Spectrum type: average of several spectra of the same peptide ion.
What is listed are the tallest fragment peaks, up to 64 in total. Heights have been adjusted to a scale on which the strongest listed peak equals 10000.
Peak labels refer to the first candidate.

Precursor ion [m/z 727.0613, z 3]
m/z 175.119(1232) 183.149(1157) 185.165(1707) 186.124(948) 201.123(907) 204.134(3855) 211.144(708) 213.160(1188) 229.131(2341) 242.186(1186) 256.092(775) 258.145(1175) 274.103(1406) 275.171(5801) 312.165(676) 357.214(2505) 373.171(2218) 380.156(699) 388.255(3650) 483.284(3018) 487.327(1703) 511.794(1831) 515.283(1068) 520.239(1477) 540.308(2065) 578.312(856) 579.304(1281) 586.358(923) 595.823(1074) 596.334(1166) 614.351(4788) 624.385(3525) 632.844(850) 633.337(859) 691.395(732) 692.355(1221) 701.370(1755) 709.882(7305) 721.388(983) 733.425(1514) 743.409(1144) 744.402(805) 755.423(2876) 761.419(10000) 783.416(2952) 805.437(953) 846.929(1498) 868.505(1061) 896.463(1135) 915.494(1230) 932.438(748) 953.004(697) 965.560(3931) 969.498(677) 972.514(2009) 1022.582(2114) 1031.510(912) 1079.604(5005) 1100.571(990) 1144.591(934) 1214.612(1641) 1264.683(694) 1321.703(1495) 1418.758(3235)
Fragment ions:
| m/z | ion |
|---|---|
| 204.134 | y2 |
| 275.171 | y3 |
| 388.255 | y4 |
| 487.327 | y5 |
| 624.385 | y6 |
| 755.423 | y7 |
| 868.505 | y8 |
| 965.560 | y9 |
| 483.284 | y9 2+ |
| 1022.582 | y10 |
| 511.794 | y10 2+ |
| 1079.604 | y11 |
| 540.308 | y11 2+ |
| 1264.683 | y13 |
| 632.844 | y13 2+ |
| 1321.703 | y14 |
| 1418.758 | y15 |
| 709.882 | y15 2+ |
| 783.416 | y16 2+ |
| 969.498 | y20 2+ |
| 242.186 | b2 |
| 357.214 | b3 |
| 515.283 | b5 |
| 258.145 | b5 2+ |
| 614.351 | b6 |
| 761.419 | b7 |
| 915.494 | b9 |
| 972.514 | b10 |
| 1100.571 | b11 |
| 579.304 | b12 2+ |
| 1214.612 | b13 |
| 846.929 | b17 2+ |
| 896.463 | b18 2+ |
| 953.004 | b19 2+ |
| 186.124 | y2-H2O |
| 595.823 | y12-NH3 2+ |
| 701.370 | y15-NH3 2+ |
| 596.334 | b6-H2O |
| 743.409 | b7-H2O |
| 586.358 | a6 |
| 733.425 | a7 |
| 721.388 | parent-NH3 3+ |
| 183.149 | PL-CO internal |
| 185.165 | VI-CO internal |
| 211.144 | PL internal |
| 213.160 | VI internal |
| 256.092 | N(deam)SA-H2O internal |
| 274.103 | N(deam)SA internal |
| 373.171 | N(deam)SAV internal |
| 578.312 | PLMHV internal |
| 691.395 | PLMHVI internal |
| 633.337 | y13 2+ M+1 |
| 744.402 | b7-H2O M+1 |
Suggested sequence: KLN(deam)SAVFPGGQGGPLMHVIAGK
Est. probability: 99%
Close rivals: none in contention
PTMs: deamidation on N3
Calculated mass: 2178.1619 Da
Intensity explained: 90%
Protein match: Serine hydroxymethyltransferase (glyA, P0A825)
Protein positions: 251-272
Species: Escherichia coli
Order not fixed by the main ion series: K1-L2, S4-A5, G21-K22

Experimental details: Biological source: Escherichia coli. Method used for fragmentation: HCD.